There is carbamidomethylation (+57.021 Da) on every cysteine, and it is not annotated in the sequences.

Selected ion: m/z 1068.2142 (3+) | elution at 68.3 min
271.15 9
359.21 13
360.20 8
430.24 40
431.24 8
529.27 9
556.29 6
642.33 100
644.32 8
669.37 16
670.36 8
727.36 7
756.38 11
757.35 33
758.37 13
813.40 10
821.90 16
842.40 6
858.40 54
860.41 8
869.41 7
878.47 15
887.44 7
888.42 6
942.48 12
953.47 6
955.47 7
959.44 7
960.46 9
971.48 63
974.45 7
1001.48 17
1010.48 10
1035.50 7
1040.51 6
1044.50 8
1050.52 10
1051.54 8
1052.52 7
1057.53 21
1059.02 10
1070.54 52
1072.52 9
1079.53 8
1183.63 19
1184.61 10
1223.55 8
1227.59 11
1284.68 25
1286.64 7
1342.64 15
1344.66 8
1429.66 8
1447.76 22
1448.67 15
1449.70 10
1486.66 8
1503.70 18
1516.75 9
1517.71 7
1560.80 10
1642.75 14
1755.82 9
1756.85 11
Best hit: no peptide assigned

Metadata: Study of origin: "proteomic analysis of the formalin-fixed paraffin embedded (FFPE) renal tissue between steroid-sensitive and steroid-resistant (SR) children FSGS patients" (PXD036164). Source organism: Homo sapiens. The sample: material: kidney biopsy, formalin-fixed paraffin-embedded; clinical group: focal segmental glomerulosclerosis (children). enzyme=trypsin. Acquisition details: instrument Q Exactive HF, fragmentation HCD.